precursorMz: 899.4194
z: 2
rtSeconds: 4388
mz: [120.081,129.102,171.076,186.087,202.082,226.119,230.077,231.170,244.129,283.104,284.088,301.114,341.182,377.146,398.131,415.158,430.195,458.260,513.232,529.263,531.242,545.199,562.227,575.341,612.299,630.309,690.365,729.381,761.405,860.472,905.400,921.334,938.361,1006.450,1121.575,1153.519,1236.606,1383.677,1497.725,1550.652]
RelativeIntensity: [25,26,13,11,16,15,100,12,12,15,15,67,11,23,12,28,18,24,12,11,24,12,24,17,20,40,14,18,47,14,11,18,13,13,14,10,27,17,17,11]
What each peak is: 230.077 -> b_2; 301.114 -> b_3; 761.405 -> y_7; 415.158 -> b_4; 1236.606 -> y_11; 120.081 -> immonium F; 562.227 -> b_5; 377.146 -> internal-NFD; 430.195 -> internal-ADKD; 921.334 -> b_8-NH3; 1497.725 -> y_13; 1383.677 -> y_12; 575.341 -> y_5; 202.082 -> a_2; 283.104 -> b_3-H2O; 284.088 -> b_3-NH3; 690.365 -> y_6; 1121.575 -> y_10; 860.472 -> y_8; 938.361 -> b_8; 545.199 -> b_5-NH3; 244.129 -> internal-DK; 231.170 -> y_2; 398.131 -> b_4-NH3; 186.087 -> internal-AN; 1550.652 -> b_14-NH3
Best hit: NDANFDNFVADKDTVL
Confidence: firm, 99%
Mods: none; Calculated monoisotopic mass: 1796.8217 Da; Backbone bonds with an ion: 10 of 15; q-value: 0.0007; From protein: Protein disulfide-isomerase A4 (PDIA4, P13667); Protein positions: 68-83; Taxon: Homo sapiens; Neutral mass: 1796.824 Da

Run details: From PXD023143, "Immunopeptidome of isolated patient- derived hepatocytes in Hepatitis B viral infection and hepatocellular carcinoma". Species sampled: Homo sapiens. Sample conditions: extract: HLA-I bound peptides (immunoprecipitation). The peptides went into the measurement without being digested by a protease. Mass spectrometer Orbitrap Fusion Lumos, fragmentation HCD.